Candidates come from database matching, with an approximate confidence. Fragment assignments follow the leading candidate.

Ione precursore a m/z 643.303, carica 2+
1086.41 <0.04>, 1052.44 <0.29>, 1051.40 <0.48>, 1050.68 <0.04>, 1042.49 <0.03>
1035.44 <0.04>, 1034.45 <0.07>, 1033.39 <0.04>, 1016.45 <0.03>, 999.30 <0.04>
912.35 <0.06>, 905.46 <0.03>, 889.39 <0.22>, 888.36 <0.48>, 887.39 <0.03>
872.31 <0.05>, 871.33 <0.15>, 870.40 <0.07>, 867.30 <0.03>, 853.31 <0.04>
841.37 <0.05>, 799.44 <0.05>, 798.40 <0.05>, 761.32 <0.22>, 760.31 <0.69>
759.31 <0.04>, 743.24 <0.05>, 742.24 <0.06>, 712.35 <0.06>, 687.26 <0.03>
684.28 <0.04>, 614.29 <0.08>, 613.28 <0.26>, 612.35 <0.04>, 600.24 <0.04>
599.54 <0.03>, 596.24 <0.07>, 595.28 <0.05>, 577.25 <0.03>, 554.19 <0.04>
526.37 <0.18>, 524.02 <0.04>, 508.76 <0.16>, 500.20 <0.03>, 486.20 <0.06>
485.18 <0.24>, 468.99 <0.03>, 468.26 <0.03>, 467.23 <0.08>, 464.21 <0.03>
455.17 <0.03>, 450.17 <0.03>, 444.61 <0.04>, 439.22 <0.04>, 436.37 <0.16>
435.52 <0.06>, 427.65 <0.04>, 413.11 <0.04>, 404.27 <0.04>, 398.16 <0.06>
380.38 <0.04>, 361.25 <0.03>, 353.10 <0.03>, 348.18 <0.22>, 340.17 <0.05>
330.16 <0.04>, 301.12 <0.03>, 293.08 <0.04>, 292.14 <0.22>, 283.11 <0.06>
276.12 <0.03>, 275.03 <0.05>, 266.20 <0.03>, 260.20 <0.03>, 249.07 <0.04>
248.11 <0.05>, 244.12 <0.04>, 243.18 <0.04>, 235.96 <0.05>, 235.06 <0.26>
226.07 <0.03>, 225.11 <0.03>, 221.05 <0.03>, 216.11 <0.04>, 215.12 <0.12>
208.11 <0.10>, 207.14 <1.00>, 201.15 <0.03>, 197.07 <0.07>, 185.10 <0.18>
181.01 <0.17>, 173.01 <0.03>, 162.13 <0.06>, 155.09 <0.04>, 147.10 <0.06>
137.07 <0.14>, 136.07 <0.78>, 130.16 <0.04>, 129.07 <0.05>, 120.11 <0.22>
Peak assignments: imm F 120.11 | imm Y 136.07 | y(1) 185.10 | a(2) 207.14 | b(2) 235.06 | y(2)-H2O 330.16 | y(2) 348.18 | b(3) 398.16 | y(3)-H2O 467.23 | y(3) 485.18 | y(3) M+1 486.20 | y(7) 2+ 526.37 | y(4)-NH3 596.24 | y(4) 613.28 | y(4) M+1 614.29 | y(5) 760.31 | y(5) M+1 761.32 | y(6)-NH3 871.33 | y(6)-NH3 M+1 872.31 | y(6) 888.36 | y(6) M+1 889.39 | y(7)-NH3 1034.45 | y(7)-NH3 M+1 1035.44 | y(7) 1051.40 | y(7) M+1 1052.44
Candidate peptides:
* SFYQFQHYR(+10.01) (99%)
Modifications: a heavy SILAC label on R9
Molecular formula: C55[13C]6H78N12[15N]4O15
Cleavages seen: 7 of 8
Source protein: Exosome RNA helicase MTR4 (MTREX, P42285)
Residues: 588-596
Organism: Homo sapiens
Measured neutral mass: 1284.591 Da
Order not shown by the fragments: S1-F2

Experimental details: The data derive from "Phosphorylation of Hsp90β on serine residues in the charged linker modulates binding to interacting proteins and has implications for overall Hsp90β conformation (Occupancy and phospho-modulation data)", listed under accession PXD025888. The specimen is from Homo sapiens. MS used: Orbitrap Fusion. MS2 resolution: low (0.5 m/z tolerance).